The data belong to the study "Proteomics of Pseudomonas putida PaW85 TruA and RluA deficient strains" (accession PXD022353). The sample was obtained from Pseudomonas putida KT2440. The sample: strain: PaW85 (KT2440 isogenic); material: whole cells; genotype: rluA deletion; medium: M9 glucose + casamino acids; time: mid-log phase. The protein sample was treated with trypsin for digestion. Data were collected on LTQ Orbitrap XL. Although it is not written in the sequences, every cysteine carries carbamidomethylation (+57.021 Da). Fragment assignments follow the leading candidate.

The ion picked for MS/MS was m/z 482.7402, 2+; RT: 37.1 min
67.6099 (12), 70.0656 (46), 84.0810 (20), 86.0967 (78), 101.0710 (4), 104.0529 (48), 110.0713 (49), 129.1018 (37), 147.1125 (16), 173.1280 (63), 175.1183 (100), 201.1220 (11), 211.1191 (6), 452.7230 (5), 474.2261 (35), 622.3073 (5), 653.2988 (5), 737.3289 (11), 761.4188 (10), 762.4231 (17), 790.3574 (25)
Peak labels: 175.1183 (y1 +R), 622.3073 (y4 +FYH), 737.3289 (y5 +D), 653.2988 (b5), 790.3574 (b6 +H), 211.1191 (b2-NH3), 474.2261 (precursor-NH3²⁺), 110.0713 (immonium H)
Putative peptide: ARDFYHR, probability 95%
Molecular formula: C43H61N15O11
Theoretical neutral mass: 963.4675 Da
Precursor mass error: -1.7 ppm
Matched intensity: 39%
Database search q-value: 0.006
Protein: Peptidase (ydcP, Q88H64)
Neutral mass: 963.466 Da
Order not fixed by the main ion series: A1-R2, F4-Y5